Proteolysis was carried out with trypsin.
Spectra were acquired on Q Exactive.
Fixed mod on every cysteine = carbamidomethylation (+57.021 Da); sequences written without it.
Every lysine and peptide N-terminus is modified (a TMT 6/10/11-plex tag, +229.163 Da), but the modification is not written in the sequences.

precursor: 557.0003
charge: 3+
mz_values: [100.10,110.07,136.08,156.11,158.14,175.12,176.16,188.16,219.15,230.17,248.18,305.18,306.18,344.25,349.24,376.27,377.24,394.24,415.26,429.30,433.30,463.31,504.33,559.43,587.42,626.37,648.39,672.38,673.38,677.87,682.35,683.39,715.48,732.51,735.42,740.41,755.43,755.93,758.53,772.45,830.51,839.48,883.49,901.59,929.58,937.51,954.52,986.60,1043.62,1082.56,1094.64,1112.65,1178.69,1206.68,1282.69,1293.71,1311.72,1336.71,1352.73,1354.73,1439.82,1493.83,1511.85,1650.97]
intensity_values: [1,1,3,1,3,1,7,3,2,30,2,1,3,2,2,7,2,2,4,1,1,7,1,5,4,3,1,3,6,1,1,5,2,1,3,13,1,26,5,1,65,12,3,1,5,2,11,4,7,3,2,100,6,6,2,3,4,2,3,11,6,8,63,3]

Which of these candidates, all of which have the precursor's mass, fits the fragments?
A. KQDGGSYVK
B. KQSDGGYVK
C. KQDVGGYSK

Best fit: C
Per candidate, the matched b and y ions number 8 for A, 6 for B and 15 for C.

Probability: 0.99
Annotation: 136.08 Y immonium | 230.17 cleaved tag | 349.24 b2-H2O++ | 376.27 y1 | 463.31 y2 | 559.43 a1 | 587.42 b1 | 626.37 y3 | 683.39 y4 | 715.48 b2 | 740.41 y5 | 830.51 b3 | 839.48 y6 | 901.59 a4 | 929.58 b4 | 986.60 b5 | 1043.62 b6 | 1082.56 y8 | 1178.69 a7 | 1206.68 b7 | 1293.71 b8